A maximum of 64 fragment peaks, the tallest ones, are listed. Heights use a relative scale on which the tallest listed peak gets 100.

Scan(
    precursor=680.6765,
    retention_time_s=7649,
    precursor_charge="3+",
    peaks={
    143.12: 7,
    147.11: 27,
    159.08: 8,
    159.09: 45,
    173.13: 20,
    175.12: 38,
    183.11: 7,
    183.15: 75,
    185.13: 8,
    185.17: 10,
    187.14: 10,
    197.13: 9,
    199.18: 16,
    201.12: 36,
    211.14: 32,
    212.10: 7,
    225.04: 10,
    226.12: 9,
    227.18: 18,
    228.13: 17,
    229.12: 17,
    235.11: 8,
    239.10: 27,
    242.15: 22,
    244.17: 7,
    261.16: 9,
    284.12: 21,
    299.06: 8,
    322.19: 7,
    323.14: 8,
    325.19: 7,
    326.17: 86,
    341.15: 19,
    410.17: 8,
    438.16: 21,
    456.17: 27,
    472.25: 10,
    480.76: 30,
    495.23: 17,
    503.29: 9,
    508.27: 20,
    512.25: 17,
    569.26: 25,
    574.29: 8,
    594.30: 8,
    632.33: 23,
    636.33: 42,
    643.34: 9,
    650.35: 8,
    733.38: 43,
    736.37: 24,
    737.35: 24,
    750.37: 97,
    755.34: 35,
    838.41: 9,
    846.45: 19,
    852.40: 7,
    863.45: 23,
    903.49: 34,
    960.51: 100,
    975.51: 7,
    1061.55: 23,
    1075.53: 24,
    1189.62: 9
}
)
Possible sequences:
1. DGPADIWPLDPLNGAWFR - secure
PTMs: none | Chemical formula: C96H134N24O26 | Monoisotopic mass: 2038.9901 Da | Error: +8.6 ppm | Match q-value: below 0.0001 | Taxon: Homo sapiens | Measured neutral mass: 2039.008 Da
Peak identities: 159.09 is imm. W, 175.12 is y1+, 183.15 is internal PL-CO, 201.12 is internal DI-CO, 211.14 is internal PL, 226.12 is internal GPA, 228.13 is internal LN, 229.12 is internal DI, 284.12 is internal PAD, 322.19 is y2+, 323.14 is b4-H2O+, 325.19 is internal PLN, 326.17 is internal PLD, 341.15 is b4+, 438.16 is b5-H2O+, 456.17 is b5+, 472.25 is y8-NH3++, 480.76 is y8++, 508.27 is y3+, 512.25 is internal DIWP, 569.26 is b6+, 636.33 is y5+, 643.34 is y11++, 650.35 is internal PLDPLN, 736.37 is y12++, 750.37 is y6+, 755.34 is b7+, 863.45 is y7+, 960.51 is y8+, 1075.53 is y9+

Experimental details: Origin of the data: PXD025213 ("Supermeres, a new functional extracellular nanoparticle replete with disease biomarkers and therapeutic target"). This sample is of Homo sapiens origin. Enzymatic digestion was performed using trypsin. The instrument in this experiment was Q Exactive Plus; ions were fragmented by HCD.